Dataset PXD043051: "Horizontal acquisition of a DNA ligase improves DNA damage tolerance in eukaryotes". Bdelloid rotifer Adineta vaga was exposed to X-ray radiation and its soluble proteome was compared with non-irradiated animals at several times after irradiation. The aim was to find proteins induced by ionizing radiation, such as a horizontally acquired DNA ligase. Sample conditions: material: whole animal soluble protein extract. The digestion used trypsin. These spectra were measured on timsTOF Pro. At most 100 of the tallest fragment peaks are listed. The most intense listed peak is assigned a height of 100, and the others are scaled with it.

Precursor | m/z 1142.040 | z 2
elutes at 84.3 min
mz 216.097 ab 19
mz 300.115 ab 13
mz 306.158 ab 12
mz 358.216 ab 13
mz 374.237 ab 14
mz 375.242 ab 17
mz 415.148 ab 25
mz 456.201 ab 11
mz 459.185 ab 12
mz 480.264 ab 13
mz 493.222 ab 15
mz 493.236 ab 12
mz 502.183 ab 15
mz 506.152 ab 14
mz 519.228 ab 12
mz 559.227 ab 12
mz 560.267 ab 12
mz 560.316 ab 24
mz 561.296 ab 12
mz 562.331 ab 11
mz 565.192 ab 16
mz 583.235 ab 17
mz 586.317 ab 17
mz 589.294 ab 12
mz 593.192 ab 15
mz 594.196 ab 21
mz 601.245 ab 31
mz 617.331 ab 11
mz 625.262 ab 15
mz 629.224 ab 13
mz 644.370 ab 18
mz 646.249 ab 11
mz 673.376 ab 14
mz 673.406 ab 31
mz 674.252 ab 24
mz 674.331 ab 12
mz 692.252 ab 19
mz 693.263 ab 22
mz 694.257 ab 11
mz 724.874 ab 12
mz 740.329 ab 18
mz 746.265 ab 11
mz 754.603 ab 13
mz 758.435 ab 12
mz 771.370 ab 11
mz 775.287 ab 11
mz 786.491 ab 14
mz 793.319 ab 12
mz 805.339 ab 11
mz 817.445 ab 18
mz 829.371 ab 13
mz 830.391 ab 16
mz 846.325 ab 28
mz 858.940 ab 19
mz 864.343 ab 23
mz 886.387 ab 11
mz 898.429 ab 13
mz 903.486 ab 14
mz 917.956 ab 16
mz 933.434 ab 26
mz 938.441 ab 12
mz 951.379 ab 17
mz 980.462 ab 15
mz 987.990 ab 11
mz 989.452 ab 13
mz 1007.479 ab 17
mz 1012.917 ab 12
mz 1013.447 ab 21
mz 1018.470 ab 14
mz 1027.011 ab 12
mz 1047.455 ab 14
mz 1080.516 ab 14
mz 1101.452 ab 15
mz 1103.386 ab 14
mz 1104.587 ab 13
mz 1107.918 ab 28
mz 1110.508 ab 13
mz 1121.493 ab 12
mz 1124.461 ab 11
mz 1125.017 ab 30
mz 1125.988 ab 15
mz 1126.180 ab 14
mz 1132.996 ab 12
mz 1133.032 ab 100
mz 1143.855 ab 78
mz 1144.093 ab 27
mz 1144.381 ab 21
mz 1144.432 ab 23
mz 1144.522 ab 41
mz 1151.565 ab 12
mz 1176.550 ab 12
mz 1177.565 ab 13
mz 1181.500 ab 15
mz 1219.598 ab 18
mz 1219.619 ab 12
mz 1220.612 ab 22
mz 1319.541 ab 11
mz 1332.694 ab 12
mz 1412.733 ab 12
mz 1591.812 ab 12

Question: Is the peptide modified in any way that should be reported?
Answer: Yes, the peptide has carbamidomethylation on C5 and carbamidomethylation on C14.

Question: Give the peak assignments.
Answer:
374.237: y3 +NLK
560.316: y4 +W
673.406: y5 +I
786.491: y6 +I
1104.587: y9 +GTC(+57.02)
1219.619: y10 +D
1332.694: y11 +L
1591.812: y14 +TAS
593.192: b5
692.252: b6 +V
864.343: b8 +TA
951.379: b9 +S
415.148: b4-H2O
674.252: b6-H2O
775.287: b7-H2O
846.325: b8-H2O
1319.541: b13-H2O
565.192: a5
1133.032: p-H2O^2
506.152: internal DTEC(+57.02)

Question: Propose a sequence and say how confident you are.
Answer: SDTEC(+57.02)VTASLDGTC(+57.02)IIWNLK
How sure: near certain

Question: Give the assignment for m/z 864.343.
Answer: mz=864.343; ion=b8; description=the first 8 residues (SDTECVTA), charge 1+